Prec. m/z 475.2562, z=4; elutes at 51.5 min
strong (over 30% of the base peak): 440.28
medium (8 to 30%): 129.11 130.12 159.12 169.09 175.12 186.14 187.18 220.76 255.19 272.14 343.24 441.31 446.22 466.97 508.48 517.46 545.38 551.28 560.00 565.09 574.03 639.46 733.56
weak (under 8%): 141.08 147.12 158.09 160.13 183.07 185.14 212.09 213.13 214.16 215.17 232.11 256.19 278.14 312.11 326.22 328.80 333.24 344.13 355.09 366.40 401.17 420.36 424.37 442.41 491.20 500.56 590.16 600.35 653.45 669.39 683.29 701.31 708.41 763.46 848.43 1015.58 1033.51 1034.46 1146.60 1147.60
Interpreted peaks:
y1 175.12
y2 272.14
y3 343.24
y4 440.28
y4^2 220.76
y6 653.45
b2 186.14
b3 333.24
b8^2 466.97
b9 1033.51
b9^2 517.46
b10 1146.60
b10^2 574.03
y2-NH3 255.19
y3-NH3 326.22
b2-NH3 169.09
b9-H2O 1015.58
b9-H2O^2 508.48
b10-H2O^2 565.09
y4 13C 441.31
b10 13C 1147.60
Candidate: GQFPHHLDTLVNVPAPR 0.99
Modified residues: none; Chemical formula: C86H132N26O23; Calculated mass: 1896.9959 Da; Intensity explained: 56%; Backbone bonds with an ion: 10 of 16; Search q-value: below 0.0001; Neutral mass: 1896.996 Da; Order taken from the database: G1-Q2, P4-D8, N12-V13

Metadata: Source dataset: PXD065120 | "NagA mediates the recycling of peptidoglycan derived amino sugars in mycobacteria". This sample is of Mycolicibacterium smegmatis origin. Recorded for this sample: material: whole cells; medium: Middlebrook 7H9; time: mid-exponential phase (OD600 0.8); genotype: wild type. Proteolytic enzyme: trypsin. The mass spectrometer used for acquisition was Orbitrap Fusion. Fragment m/z values are accurate only to about 0.5.